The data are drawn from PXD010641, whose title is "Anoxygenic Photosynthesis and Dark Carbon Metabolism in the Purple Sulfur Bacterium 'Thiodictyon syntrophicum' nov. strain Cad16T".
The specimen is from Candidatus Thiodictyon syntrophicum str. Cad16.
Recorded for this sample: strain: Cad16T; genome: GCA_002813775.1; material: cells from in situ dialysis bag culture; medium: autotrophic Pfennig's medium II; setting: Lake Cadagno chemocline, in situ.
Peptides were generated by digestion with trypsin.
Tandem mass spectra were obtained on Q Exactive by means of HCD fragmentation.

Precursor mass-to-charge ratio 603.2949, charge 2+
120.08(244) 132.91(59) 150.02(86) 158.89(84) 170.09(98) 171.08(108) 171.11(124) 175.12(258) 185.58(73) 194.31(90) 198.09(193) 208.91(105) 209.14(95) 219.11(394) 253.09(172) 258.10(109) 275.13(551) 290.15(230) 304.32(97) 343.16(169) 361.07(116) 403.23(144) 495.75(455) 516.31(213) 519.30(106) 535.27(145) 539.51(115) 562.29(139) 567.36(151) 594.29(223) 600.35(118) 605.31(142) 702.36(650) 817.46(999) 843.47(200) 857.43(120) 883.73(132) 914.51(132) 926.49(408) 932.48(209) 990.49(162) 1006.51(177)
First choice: QSPTEM(ox)LIDR
Posterior probability: 99%
Mods: oxidation on M6 | Monoisotopic mass: 1204.5758 Da | Error: -0.4 ppm | Intensity explained: 27% | Backbone bonds with an ion: 5 of 9 | Protein match: Catalase-peroxidase (katG, A0A2K8U2Z3) | Position in protein: 603-612 | Neutral mass: 1204.575 Da | Residues whose order the peaks leave open: Q1-S2, P3-M6
Peak identities: 175.12 [y1], 198.09 [b2-H2O], 290.15 [y2], 403.23 [y3], 495.75 [y8++], 516.31 [y4], 594.29 [precursor-H2O++], 926.49 [y8-CH4SO], 990.49 [y8]